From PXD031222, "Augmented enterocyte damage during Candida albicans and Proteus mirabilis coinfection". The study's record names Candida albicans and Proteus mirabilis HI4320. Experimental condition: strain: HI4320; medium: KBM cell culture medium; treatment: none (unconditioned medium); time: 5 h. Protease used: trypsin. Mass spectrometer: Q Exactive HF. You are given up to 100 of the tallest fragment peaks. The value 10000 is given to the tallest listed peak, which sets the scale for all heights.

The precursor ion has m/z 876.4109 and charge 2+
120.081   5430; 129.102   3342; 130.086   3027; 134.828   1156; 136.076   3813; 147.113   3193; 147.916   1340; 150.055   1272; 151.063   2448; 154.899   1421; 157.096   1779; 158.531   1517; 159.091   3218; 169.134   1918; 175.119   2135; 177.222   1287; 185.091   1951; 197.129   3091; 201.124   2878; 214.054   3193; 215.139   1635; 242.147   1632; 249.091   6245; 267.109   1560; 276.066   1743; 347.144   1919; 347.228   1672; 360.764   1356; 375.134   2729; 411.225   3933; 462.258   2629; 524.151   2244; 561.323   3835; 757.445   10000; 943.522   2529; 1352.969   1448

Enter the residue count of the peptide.
The peptide has 14 residues.

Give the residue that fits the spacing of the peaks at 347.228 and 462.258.
The gap equals 115.030 and corresponds to aspartate (D), which has a residue mass of 115.027.

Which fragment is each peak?
129.102 (y1-H2O), 130.086 (y1-NH3), 147.113 (y1), 159.091 (Imm-W), 185.091 (b2-CH4SO), 249.091 (b2), 347.228 (y3), 375.134 (internal C(cam)DV), 411.225 (internal PVVD), 462.258 (y4), 524.151 (b4), 561.323 (y5), 757.445 (y7), 943.522 (y8)

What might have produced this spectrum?
TM(ox)C(cam)DVWWPVVDSLK, probability 99%

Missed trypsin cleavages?
The peptide contains none.